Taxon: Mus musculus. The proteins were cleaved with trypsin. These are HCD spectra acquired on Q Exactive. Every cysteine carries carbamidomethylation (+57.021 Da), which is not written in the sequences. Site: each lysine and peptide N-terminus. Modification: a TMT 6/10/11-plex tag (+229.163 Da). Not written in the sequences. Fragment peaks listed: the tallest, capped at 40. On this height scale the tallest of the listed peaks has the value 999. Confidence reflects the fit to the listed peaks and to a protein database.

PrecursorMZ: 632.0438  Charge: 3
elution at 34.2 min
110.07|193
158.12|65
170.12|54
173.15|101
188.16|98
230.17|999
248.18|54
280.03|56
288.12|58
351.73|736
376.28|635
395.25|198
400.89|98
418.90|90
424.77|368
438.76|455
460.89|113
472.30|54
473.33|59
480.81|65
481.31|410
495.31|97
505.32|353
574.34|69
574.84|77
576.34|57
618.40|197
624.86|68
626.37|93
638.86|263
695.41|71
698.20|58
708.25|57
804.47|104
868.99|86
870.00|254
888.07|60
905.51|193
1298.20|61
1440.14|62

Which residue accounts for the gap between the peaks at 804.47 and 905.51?
Subtraction gives 101.04, which matches the residue mass of threonine (T) (101.05).

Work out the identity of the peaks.
376.28 [y1 +K] | 505.32 [y2 +E] | 618.40 [y3 +L] | 804.47 [y5 +GE] | 905.51 [y6 +T] | 351.73 [b2^2 +KD] | 395.25 [b3^2 +S] | 438.76 [b4^2 +S] | 495.31 [b5^2 +I] | 574.34 [b7^2 +TG] | 638.86 [b8^2 +E] | 695.41 [b9^2 +L] | 626.37 [precursor-NH3^3] | 288.12 [internal TGE] | 230.17 [intact tag] | 574.84 [b7^2 iso1]

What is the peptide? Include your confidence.
KDSSITGELEK
ID confidence: 99%
Close rivals: none in contention

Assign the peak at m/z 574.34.
Assignment for m/z 574.34: b7^2, i.e. the first 7 residues (KDSSITG), charge 2+.

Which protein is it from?
Myosin-11 (Myh11, O08638), residues 206 to 216.

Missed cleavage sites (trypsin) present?
Missed cleavages: 1; C-terminal to K1.